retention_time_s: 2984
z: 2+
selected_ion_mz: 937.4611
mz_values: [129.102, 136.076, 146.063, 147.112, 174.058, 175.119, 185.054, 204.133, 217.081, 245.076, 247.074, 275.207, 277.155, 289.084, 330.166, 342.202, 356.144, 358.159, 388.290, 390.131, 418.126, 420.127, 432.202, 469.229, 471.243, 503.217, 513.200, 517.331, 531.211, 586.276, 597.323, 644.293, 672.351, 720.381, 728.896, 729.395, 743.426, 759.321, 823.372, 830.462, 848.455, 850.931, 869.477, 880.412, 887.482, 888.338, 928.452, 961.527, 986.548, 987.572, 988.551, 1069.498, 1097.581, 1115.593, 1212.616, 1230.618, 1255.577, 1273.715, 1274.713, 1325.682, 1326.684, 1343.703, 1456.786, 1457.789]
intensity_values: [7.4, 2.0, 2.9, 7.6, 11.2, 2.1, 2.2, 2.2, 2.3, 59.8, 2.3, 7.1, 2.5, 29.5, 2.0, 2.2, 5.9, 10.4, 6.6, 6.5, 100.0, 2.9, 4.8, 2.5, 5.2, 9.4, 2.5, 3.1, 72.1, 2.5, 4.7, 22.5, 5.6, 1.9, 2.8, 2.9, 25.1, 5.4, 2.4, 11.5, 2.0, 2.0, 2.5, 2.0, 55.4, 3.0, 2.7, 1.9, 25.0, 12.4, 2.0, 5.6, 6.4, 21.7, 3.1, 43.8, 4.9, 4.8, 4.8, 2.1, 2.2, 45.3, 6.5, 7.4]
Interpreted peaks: 147.112 [y1], 275.207 [y2], 388.290 [y3], 517.331 [y4], 743.426 [y6], 830.462 [y7], 887.482 [y8], 986.548 [y9], 1115.593 [y10], 1230.618 [y11], 1343.703 [y12], 672.351 [y12^2], 1456.786 [y13], 728.896 [y13^2], 850.931 [y15^2], 174.058 [b1], 289.084 [b2], 418.126 [b3], 531.211 [b4], 644.293 [b5], 759.321 [b6], 129.102 [y1-18], 869.477 [y8-18], 1097.581 [y10-18], 1212.616 [y11-18], 1325.682 [y12-18], 1326.684 [y12-17], 720.381 [y13-17^2], 513.200 [b4-18], 146.063 [a1], 390.131 [a3], 503.217 [a4], 928.452 [precursor-18^2], 217.081 [internal DE-28], 245.076 [internal DE], 342.202 [internal ILD], 356.144 [internal PEE], 358.159 [internal DEI], 469.229 [internal PEEL], 471.243 [internal DEIL], 597.323 [internal PEELK], 729.395 [y13^2 13C], 1457.789 [y13 13C]
Proposed sequence: (ac)-MDEILDEVGSPEELKK (very strong)
Precursor mass error: +2.7 ppm | Explained intensity: 90% | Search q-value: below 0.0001 | Protein: Mitochondrial fission 1 protein (NEZAVI_LOCUS817, A0A9P0E1W2) | Position in protein: 1-16 | Residues the ladder does not order: P11-E12

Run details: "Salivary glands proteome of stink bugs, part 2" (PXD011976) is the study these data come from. Biological source: Nezara viridula. Conditions of this sample: material: salivary glands; sex and stage: mature female; extract: soluble protein extract, trypsin digest. The peptides result from digestion with trypsin. Measurements were performed with Q Exactive Plus as the instrument.